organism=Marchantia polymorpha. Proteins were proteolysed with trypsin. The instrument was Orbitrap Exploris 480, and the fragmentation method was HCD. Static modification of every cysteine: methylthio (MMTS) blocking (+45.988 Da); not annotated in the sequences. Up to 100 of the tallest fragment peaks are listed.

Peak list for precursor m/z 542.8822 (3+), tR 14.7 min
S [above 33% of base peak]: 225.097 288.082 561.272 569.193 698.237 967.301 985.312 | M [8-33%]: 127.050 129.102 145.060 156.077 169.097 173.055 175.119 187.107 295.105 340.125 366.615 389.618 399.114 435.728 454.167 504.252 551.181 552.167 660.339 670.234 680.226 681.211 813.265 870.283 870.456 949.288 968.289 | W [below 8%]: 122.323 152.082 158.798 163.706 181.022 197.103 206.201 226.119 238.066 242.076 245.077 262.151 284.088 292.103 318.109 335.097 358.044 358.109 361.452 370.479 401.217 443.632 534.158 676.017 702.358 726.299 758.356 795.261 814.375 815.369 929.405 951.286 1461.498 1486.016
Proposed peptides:
1. HSDNDEN[Ammonia-loss]GDVGNQSR | 70%
Observed mass: 1625.625 Da
Fragment assignments: {"145.060": "internal GD-CO", "173.055": "internal GD", "175.119": "y1", "197.103": "a2", "225.097": "b2", "245.077": "internal DE", "262.151": "y2", "284.088": "internal EN[Ammonia-loss]G", "340.125": "b3", "389.618": "b7-NH3++", "399.114": "internal DEN[Ammonia-loss]G", "454.167": "b4", "504.252": "y4", "551.181": "b5-H2O", "552.167": "b5-NH3", "561.272": "y5", "569.193": "b5", "660.339": "y6", "680.226": "b6-H2O", "681.211": "b6-NH3", "698.237": "b6", "795.261": "b7", "814.375": "y8-H2O", "815.369": "y8-NH3", "929.405": "y9", "949.288": "b9-H2O", "967.301": "b9"}